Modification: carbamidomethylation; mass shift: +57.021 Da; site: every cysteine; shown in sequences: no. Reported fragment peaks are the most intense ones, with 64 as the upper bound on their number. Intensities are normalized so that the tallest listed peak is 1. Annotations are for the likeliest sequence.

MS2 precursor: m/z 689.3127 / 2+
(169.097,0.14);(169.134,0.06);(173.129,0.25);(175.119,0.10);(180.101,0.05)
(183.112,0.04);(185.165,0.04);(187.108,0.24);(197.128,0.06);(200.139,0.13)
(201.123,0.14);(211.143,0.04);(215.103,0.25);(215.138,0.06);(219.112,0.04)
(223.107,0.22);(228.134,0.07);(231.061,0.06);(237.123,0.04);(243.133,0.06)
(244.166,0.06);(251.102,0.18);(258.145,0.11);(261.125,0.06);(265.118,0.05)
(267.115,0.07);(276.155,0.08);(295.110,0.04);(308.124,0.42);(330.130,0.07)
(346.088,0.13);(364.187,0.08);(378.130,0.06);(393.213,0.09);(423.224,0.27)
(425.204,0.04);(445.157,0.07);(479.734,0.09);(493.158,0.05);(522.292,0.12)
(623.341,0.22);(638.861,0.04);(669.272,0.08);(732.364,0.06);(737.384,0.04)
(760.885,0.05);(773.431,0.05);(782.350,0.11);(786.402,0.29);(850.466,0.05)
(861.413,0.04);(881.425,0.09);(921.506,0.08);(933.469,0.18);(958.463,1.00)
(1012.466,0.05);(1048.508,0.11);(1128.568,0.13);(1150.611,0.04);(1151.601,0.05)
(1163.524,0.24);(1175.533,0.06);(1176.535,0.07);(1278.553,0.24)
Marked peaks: 276.155 is y2 +EK; 423.224 is y3 +F; 522.292 is y4 +V; 623.341 is y5 +T; 786.402 is y6 +Y; 933.469 is y7 +F; 1048.508 is y8 +D; 1163.524 is y9 +D; 1278.553 is y10 +D; 215.103 is b2 +VD; 330.130 is b3 +D; 445.157 is b4 +D; 258.145 is y2-18; 187.108 is a2; 346.088 is int(DDD); 378.130 is int(DDF); 493.158 is int(DDDF)
Proposed peptides:
1. VDDDFYTVFEK, 99%
Mods: none | Molecular formula: C64H88N12O22 | Calculated monoisotopic mass: 1376.6136 Da | Measured neutral mass: 1376.611 Da | Order not fixed by the main ion series: E10-K11
Likely also present: SIYMVLEDYDK [z=2] - 201.123 is b2; 364.187 is b3; 425.204 is y3; 669.272 is y5; 881.425 is y7; 1012.466 is y8; 1175.533 is y9

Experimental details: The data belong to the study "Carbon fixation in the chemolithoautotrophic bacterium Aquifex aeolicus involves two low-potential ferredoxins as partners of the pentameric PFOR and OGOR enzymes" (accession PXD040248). Sample: Aquifex aeolicus. Sample conditions: strain: VF5; material: cells; medium: SME mineral medium with thiosulfate under H2/CO2; time: late exponential phase; extract: total protein extract (5% SDS), S-Trap digestion. Enzyme used for proteolysis: trypsin. MS2 spectra: HCD, acquired on Q Exactive.